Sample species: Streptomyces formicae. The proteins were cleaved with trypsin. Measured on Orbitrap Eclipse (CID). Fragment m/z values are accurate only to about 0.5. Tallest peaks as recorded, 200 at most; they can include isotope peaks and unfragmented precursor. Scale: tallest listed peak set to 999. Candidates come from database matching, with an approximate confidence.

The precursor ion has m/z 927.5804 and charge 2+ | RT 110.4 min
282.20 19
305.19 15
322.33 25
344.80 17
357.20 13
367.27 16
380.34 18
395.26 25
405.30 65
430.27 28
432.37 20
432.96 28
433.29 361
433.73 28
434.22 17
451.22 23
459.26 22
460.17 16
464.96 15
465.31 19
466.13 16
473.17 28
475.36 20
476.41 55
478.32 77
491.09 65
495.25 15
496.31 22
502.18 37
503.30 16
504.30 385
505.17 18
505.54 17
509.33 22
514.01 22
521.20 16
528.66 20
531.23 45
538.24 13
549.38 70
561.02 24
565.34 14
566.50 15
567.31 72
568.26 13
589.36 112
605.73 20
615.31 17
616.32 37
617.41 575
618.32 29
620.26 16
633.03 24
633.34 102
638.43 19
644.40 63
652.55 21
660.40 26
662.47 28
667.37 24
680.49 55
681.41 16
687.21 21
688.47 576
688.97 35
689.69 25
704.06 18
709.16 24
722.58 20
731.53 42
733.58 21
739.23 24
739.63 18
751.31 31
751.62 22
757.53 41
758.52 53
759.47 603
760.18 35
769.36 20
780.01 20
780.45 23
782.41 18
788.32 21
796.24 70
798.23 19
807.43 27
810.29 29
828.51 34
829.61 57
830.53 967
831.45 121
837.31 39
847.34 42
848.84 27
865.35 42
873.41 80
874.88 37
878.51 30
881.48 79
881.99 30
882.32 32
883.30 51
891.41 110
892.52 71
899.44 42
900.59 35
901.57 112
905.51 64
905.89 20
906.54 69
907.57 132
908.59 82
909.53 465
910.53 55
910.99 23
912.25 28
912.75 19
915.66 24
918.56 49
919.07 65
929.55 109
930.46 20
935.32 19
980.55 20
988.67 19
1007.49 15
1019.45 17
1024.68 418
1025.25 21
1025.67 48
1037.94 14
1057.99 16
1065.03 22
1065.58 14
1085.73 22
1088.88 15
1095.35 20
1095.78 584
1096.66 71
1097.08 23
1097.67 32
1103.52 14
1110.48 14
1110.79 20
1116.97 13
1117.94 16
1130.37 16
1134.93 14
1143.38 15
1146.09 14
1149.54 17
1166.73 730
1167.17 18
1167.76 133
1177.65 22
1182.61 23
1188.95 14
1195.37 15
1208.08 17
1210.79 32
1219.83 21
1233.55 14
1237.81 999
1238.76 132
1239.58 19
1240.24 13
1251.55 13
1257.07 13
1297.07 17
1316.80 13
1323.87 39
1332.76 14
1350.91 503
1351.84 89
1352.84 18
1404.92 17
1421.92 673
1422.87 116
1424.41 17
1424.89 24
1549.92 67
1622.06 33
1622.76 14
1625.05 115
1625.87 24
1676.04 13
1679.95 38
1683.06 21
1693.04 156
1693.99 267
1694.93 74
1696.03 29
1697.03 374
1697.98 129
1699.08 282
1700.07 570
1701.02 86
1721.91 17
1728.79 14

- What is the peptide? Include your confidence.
    (tmtpro)-QALAAAVPALLTALAR | 99%

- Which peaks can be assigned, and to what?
  405.30 (a1), 430.27 (y4), 433.29 (b1), 476.41 (a2), 504.30 (b2), 505.17 (b2 13C), 589.36 (a3), 617.41 (b3), 618.32 (b3 13C), 644.40 (y6), 660.40 (a4), 688.47 (b4), 731.53 (a5), 757.53 (y7), 759.47 (b5), 828.51 (y8), 830.53 (b6), 831.45 (b6 13C), 901.57 (a7), 907.57 (y9-18), 1024.68 (y10), 1095.78 (y11), 1096.66 (y11 13C), 1166.73 (y12), 1210.79 (b10), 1219.83 (y13-18), 1237.81 (y13), 1238.76 (y13 13C), 1323.87 (b11), 1350.91 (y14), 1351.84 (y14 13C), 1421.92 (y15), 1422.87 (y15 13C), 1424.89 (b12)

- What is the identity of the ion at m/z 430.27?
  The signal at m/z 430.27 is annotated y4: the last 4 residues (ALAR), charge 1+.

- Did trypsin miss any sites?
  Zero missed sites.

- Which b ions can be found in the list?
  b1, b2, b3, b4, b5, b6, b10, b11 and b12.

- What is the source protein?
  PRL2-23 (KY5_2561, A0A291Q796), residues 40 to 55.